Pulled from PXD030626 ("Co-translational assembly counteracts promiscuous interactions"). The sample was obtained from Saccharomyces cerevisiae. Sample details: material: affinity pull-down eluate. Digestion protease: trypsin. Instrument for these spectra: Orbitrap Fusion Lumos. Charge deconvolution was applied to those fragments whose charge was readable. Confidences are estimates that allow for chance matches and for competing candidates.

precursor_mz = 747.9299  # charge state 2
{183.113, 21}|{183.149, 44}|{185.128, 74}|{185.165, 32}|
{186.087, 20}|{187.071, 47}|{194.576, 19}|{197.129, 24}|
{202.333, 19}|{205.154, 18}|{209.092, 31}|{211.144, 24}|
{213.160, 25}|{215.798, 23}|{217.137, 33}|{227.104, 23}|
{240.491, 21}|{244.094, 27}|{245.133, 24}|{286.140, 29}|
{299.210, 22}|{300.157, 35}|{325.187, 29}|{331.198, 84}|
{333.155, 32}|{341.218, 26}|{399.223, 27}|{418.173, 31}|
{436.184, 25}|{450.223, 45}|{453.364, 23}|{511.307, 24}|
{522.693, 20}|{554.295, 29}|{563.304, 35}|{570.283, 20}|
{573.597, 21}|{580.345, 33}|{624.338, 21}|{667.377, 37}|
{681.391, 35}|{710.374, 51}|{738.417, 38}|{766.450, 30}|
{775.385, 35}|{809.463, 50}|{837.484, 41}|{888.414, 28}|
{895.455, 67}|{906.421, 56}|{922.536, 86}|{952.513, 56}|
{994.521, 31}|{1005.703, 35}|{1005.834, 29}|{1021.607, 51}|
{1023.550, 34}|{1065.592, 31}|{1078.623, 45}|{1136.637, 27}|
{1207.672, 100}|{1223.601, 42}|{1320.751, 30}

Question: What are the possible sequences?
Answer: AIAPNLTQLVGELVG (99%)

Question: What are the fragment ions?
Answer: 185.128 = b2, 286.140 = int(VGE), 300.157 = int(GEL), 325.187 = int(PNL), 341.218 = int(QLV), 399.223 = y4-H2O, 554.295 = int(PNLTQ), 580.345 = b6, 667.377 = int(PNLTQL), 681.391 = b7, 809.463 = b8, 922.536 = b9, 1021.607 = b10, 1078.623 = b11, 1207.672 = b12, 1320.751 = b13